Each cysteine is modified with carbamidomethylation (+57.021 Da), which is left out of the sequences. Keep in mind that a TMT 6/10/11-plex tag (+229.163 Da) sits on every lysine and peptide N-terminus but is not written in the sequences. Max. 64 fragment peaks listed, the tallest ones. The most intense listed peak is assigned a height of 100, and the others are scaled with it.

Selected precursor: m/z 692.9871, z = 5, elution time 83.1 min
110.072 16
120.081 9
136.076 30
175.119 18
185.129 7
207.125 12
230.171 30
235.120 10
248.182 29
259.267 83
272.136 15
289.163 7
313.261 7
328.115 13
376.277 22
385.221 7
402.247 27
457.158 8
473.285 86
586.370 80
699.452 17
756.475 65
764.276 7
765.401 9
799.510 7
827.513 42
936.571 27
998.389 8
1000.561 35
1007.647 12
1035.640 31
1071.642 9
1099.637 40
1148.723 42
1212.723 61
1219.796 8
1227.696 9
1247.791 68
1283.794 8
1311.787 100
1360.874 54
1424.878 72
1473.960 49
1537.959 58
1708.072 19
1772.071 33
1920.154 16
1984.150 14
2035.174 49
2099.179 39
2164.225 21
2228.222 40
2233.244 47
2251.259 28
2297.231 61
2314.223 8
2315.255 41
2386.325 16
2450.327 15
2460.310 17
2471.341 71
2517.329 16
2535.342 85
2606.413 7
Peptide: M[Oxidation]KEHVLVILPHPDDESYGVAGLIALNR (0.98)
Mass error: +1.1 ppm
Bond coverage: 20 of 26
From protein: Probable N-acetyl-alpha-D-glucosaminyl L-malate deacetylase 2 (bshB2, O31857)
Protein positions: 1-27
Species: Bacillus subtilis
Interpreted peaks: {"Imm-H": 110.07, "Imm-Y": 136.08, "y1": 175.12, "internal IA": 185.13, "internal PH-28": 207.13, "cleaved tag": 230.17, "internal PH": 235.12, "y2-17": 272.14, "y2": 289.16, "internal PDD": 328.12, "y3-17": 385.22, "y3": 402.25, "internal PDDE": 457.16, "y4": 473.29, "y5": 586.37, "y6": 699.45, "y7": 756.48, "b3-64": 799.51, "y8": 827.51, "b4-64": 936.57, "b4": 1000.56, "b5-64": 1035.64, "a5": 1071.64, "b5": 1099.64, "b6-64": 1148.72, "b6": 1212.72, "b7-64": 1247.79, "a7": 1283.79, "b7": 1311.79, "b8-64": 1360.87, "b8": 1424.88, "b9-64": 1473.96, "b9": 1537.96, "b11-64": 1708.07, "b11": 1772.07, "b13-64": 1920.15, "b13": 1984.15, "b14-64": 2035.17, "b14": 2099.18, "b15-64": 2164.23, "b15": 2228.22, "b16-64": 2251.26, "b16-18": 2297.23, "b16": 2315.26, "b17-18": 2460.31, "b18-64": 2471.34, "b18-18": 2517.33, "b18": 2535.34}

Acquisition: The sample originates from Bacillus subtilis PY79. Sample conditions: strain: PY79; material: mature spores; extract: high pH reversed-phase peptide fraction; fraction: 6. Proteolysis: trypsin. Acquired on Orbitrap Fusion.